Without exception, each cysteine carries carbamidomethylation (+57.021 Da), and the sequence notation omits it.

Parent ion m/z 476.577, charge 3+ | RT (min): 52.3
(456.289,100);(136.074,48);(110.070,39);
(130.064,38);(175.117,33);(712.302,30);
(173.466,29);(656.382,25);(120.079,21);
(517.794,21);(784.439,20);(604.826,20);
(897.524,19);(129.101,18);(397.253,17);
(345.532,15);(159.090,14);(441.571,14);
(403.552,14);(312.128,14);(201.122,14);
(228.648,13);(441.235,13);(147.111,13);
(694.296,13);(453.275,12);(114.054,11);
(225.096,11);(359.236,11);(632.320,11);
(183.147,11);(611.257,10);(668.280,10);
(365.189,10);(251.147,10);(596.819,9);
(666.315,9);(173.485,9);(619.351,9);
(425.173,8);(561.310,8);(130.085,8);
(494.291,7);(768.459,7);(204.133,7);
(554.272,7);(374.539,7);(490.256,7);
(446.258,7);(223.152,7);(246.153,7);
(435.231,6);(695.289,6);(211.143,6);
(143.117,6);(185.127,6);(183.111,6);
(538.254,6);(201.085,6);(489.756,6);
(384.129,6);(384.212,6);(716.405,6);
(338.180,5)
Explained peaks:
- y1 +R, 175.117
- y2 +A, 246.153
- y3 +I, 359.236
- y4 +P, 456.289
- y4^2, 228.648
- y5 +Y, 619.351
- y6 +P, 716.405
- b3 +NIH, 365.189
- b5 +MD, 611.257
- b6 +T, 712.302
- b6-H2O, 694.296
- internal HMD, 384.129
- imm H, 110.070
- imm Y, 136.074
Best match: NIHMDTPYPIAR, probability 99%
Chemical formula: C63H98N18O18S | Theoretical neutral mass: 1426.7027 Da | Share of listed intensity explained: 36% | Bonds covered: 8 of 11 | Source protein: Dolichyl-diphosphooligosaccharide--protein glycosyltransferase subunit 1 (ROHU_012195, A0A498NHG3) | Position in protein: 371-382 | Protein's organism: Labeo rohita | Precursor neutral mass: 1426.709 Da

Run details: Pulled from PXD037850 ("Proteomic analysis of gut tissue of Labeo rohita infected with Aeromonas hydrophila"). The biological source of the sample is Labeo rohita. Sample conditions: material: intestine tissue; treatment: vehicle (PBS injection); time: 48 hours post infection. Digestion: trypsin. Data were collected with HCD fragmentation on Orbitrap Fusion.